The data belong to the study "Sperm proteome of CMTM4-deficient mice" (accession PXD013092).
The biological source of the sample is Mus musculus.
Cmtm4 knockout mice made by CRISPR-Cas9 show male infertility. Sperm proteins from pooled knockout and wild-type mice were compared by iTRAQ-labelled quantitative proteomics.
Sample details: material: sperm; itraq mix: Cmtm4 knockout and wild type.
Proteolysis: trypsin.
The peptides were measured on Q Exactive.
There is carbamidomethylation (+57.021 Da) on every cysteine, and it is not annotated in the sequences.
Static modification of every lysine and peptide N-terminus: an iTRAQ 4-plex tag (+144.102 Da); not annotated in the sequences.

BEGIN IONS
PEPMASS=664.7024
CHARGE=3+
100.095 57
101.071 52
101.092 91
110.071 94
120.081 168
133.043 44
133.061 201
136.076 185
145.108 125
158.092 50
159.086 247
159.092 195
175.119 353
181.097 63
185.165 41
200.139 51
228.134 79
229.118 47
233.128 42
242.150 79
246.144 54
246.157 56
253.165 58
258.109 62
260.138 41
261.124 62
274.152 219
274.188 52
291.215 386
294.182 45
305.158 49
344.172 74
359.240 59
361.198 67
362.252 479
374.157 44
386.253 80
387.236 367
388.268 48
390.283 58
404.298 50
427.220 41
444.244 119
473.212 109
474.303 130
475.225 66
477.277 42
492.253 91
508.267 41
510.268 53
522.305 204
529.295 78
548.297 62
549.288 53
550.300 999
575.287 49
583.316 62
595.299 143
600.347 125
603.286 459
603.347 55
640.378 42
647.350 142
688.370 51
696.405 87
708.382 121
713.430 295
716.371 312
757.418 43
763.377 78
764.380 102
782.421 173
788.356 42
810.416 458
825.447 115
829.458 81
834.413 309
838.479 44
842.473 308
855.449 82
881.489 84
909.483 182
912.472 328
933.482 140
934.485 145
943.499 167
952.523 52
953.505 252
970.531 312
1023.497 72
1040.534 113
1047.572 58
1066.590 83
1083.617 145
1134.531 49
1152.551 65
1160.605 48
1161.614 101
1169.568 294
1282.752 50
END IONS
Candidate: EIYPYVIQELRPTLN (prob. 0.99)
Mods: only the fixed ones; Molecular formula: C90[13C]3H146N21[15N]O26; Error: +0.2 ppm; Cleavages seen: 13 of 14; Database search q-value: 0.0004; Source protein: Cytochrome c oxidase subunit 5A, mitochondrial (Cox5a, P12787); Taxon: Mus musculus; Observed mass: 1991.085 Da; Peptide ends: one end was not made by the enzyme; Order not fixed by the main ion series: P12-T13
What each peak is: 101.071 imm Q, 133.061 y1, 136.076 imm Y, 145.108 tag ion, 228.134 y2-H2O, 229.118 y2-NH3, 246.144 y2, 246.157 a1, 274.152 b1, 359.240 a2, 387.236 b2, 427.220 y4-NH3, 444.244 y4, 522.305 a3, 550.300 b3, 583.316 y5-NH3, 600.347 y5, 647.350 b4, 696.405 y6-NH3, 713.430 y6, 782.421 a5, 810.416 b5, 825.447 y7-NH3, 842.473 y7, 881.489 a6, 909.483 b6, 952.523 y8-H2O, 953.505 y8-NH3, 970.531 y8, 1066.590 y9-NH3, 1083.617 y9